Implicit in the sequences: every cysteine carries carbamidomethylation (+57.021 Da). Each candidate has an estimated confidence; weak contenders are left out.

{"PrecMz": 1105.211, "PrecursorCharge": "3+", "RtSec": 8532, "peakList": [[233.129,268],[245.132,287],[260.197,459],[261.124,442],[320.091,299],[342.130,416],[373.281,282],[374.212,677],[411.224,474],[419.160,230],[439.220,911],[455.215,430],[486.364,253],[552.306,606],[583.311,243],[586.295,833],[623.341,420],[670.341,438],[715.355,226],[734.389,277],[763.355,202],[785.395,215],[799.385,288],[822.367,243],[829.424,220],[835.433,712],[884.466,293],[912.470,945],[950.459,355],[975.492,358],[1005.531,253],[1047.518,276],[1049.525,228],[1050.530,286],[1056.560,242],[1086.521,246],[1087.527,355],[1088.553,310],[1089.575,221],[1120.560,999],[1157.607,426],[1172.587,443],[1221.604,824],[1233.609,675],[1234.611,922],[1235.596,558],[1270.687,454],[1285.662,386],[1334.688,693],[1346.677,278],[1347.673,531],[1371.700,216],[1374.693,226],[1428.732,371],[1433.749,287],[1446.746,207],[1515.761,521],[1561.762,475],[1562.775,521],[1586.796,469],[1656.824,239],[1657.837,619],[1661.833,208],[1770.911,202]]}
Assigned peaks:
1120.560: y9
912.470: b8
1221.604: y10
1334.688: y11
1562.775: y13-H2O
260.197: y2
1270.687: y11-CH4SO
1172.587: b10
670.341: b6
455.215: PDEI internal
1157.607: y10-CH4SO
342.130: PDE internal
1285.662: b11
320.091: GDM[Oxidation] internal
799.385: b7
1433.749: y12
373.281: y3
486.364: y4
1005.531: y8
1056.560: y9-CH4SO
419.160: GDM[Oxidation]V internal
Rank 1: IESKPDEIPYLFEGDM[Oxidation]VLTDEQM[Oxidation]DLIIK (99%)
Mods: oxidation on M16 and oxidation on M23
Elemental formula: C147H233N31O51S2
Share of listed intensity explained: 36%
Backbone bonds with an ion: 13 of 27
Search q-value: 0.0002
Protein: Zinc metalloproteinase nas-34 (hch-1, Q21059)
Location: 73-100
Observed mass: 3312.611 Da

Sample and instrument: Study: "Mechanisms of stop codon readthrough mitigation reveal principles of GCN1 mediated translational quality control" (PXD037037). The study covers Caenorhabditis elegans and Homo sapiens. The digest was prepared with trypsin. Acquisition details: instrument Q Exactive HF, fragmentation HCD.